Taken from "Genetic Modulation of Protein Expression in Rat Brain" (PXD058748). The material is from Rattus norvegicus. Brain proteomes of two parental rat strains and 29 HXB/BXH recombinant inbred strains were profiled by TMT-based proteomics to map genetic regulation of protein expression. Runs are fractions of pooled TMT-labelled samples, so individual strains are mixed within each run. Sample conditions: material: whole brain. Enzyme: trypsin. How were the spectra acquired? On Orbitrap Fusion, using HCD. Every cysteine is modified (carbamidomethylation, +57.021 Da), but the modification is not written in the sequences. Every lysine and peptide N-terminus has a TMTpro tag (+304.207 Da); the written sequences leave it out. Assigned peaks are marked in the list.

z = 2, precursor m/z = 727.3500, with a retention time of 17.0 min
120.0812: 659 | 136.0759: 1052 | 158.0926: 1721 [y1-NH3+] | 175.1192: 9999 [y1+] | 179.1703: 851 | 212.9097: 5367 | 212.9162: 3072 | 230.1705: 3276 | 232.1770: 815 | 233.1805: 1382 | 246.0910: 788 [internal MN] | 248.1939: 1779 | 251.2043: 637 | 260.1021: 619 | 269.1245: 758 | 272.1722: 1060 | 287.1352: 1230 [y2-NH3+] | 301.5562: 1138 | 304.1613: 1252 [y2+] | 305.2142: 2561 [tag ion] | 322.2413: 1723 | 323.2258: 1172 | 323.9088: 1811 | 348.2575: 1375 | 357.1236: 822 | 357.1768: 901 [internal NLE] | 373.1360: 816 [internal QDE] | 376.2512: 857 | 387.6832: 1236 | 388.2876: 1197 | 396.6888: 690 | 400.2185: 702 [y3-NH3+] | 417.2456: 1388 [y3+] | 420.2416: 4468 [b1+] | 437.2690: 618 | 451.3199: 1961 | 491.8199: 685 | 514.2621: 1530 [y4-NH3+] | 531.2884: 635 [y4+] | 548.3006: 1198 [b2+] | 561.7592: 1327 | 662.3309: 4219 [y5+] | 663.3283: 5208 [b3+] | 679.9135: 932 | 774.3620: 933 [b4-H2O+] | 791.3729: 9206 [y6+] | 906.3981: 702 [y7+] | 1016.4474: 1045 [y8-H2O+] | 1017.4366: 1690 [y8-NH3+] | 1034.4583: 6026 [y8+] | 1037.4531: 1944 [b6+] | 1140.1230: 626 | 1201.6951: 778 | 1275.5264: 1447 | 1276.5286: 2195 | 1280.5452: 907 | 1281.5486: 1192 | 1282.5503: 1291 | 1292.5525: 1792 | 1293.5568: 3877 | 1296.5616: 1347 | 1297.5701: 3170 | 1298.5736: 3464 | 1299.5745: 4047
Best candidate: DQDEMNLER (confidence 99%)
PTMs: only the fixed ones
Chemical formula: C52[13C]7H97N15[15N]2O23S
Calculated mass: 1452.6839 Da
Mass error: +1.0 ppm
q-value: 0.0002
Precursor neutral mass: 1452.685 Da